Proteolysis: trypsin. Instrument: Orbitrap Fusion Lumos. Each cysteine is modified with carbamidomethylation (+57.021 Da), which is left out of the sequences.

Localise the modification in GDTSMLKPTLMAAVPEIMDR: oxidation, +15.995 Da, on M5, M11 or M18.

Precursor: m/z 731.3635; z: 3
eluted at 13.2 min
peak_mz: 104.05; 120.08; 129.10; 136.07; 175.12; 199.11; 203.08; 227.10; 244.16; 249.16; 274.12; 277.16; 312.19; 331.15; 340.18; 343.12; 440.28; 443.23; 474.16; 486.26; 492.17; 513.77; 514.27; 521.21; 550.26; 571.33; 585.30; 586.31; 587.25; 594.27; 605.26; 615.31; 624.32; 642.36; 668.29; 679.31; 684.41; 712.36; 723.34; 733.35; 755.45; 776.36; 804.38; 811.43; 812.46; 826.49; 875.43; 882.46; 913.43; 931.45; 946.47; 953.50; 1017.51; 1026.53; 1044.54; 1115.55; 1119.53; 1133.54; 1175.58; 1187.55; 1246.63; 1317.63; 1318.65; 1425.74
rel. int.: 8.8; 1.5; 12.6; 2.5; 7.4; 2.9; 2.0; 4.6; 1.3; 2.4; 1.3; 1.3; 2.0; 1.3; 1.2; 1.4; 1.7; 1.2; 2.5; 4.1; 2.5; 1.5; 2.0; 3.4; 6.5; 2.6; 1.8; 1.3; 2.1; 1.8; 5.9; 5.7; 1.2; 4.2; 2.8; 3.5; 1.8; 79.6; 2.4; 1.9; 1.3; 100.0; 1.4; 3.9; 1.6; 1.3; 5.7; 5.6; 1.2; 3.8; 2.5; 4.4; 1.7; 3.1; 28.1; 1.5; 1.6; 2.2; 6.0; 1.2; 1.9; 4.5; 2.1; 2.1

M18 is the modified position, so the peptide reads GDTSMLKPTLMAAVPEIM[+15.9949]DR. Checked against y4 at 550.26, y6 at 776.36 and b11 at 1175.58: M18 fits, no fit for M11. M18, not M5, is consistent with y4 at 550.26, y6 at 776.36 and b10 at 1044.54.

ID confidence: 99%
Fragment matches:
104.05 → imm(M)
175.12 → y1
199.11 → int. PT
203.08 → int. MA
227.10 → int. PE
274.12 → int. MAA
312.19 → int. PTL
331.15 → y5-H2O^2
343.12 → b4-H2O
440.28 → int. LKPT
443.23 → int. PTLM
474.16 → b5-H2O
486.26 → y4-CH4SO
492.17 → b5
513.77 → b10-H2O^2
514.27 → int. PTLMA
550.26 → y4
587.25 → b6-H2O
605.26 → b6
615.31 → y5-CH4SO
679.31 → y5
712.36 → y6-CH4SO
733.35 → b7
776.36 → y6
811.43 → y7-CH4SO
875.43 → y7
882.46 → y8-CH4SO
931.45 → b9
946.47 → y8
953.50 → y9-CH4SO
1026.53 → b10-H2O
1044.54 → b10
1175.58 → b11
1246.63 → b12